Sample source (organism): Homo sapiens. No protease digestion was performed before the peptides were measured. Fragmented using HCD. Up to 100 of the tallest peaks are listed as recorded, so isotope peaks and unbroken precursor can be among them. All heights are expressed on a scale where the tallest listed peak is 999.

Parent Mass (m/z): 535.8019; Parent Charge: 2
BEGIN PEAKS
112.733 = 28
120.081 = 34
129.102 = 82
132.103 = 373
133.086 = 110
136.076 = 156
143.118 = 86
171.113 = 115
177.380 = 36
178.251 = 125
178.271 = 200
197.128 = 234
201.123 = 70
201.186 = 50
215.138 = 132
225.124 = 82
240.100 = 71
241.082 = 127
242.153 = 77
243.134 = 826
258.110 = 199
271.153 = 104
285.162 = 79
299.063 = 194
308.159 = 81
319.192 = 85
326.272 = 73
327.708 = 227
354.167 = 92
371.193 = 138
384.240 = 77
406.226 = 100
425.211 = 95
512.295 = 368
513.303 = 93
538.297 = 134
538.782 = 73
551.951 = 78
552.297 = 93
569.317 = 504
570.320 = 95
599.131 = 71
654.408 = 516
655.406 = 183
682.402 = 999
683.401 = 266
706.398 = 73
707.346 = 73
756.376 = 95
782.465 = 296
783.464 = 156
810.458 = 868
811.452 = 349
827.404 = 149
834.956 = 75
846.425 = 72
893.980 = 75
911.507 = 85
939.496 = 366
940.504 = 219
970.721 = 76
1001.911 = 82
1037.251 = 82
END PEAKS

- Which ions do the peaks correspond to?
  y1: 132.103
int GL-CO: 143.118
int GL: 171.113
int QE-H2O: 240.100
int LQ: 242.153
y2-H2O: 243.134
int QE: 258.110
b2: 271.153
b5++: 285.162
y3-H2O: 371.193
b3: 384.240
b4: 512.295
b4 iso1: 513.303
b5-NH3: 552.297
b5: 569.317
b5 iso1: 570.320
a6: 654.408
a6 iso1: 655.406
b6: 682.402
b6 iso1: 683.401
a7: 782.465
a7 iso1: 783.464
b7: 810.458
a8: 911.507
b8: 939.496
b8 iso1: 940.504

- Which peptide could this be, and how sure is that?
  NRLQGLQEL
Certainty: fairly confident
Competing matches: NLRNALQEL - doubtful
The fragments do not clearly separate these candidates.

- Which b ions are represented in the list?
  b2, b3, b4, b5, b6, b7 and b8.

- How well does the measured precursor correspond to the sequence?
  The m/z calculates to 535.8013, so the error is +1.2 ppm.

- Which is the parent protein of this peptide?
  F-box/LRR-repeat protein 19 (FBXL19, Q6PCT2), residues 505 to 513.